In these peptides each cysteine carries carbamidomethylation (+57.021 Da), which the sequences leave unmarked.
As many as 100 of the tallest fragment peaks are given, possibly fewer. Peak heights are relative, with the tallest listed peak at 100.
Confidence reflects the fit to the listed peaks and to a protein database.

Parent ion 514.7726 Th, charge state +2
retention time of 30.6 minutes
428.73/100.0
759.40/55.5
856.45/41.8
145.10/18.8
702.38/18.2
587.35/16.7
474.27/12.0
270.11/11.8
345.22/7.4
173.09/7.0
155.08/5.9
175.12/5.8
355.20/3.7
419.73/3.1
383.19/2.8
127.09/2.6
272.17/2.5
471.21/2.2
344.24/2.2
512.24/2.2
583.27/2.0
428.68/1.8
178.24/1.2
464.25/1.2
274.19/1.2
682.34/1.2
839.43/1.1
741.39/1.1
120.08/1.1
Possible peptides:
- TAPGDLEAVR: 99%
Modifications: none
Elemental formula: C43H73N13O16
Calculated monoisotopic mass: 1027.5298 Da
Precursor error: +0.8 ppm
Cleavages seen: 9 of 9
Neutral mass: 1027.531 Da
Fragment assignments: 145.10: a2, 155.08: b2-H2O, 173.09: b2, 175.12: y1, 270.11: internal PGD, 274.19: y2, 345.22: y3, 383.19: internal PGDL, 419.73: y8-H2O++, 428.73: y8++, 464.25: y9++, 474.27: y4, 512.24: internal PGDLE, 583.27: internal PGDLEA, 587.35: y5, 702.38: y6, 741.39: y7-H2O, 759.40: y7, 839.43: y8-NH3, 856.45: y8

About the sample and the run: Organism of origin: Moorella thermoacetica ATCC 39073. The sample: strain: ATCC 39073. The peptides come from proteins digested with trypsin. The peptide ions were fragmented by HCD; the mass spectrometer was Orbitrap Fusion Lumos.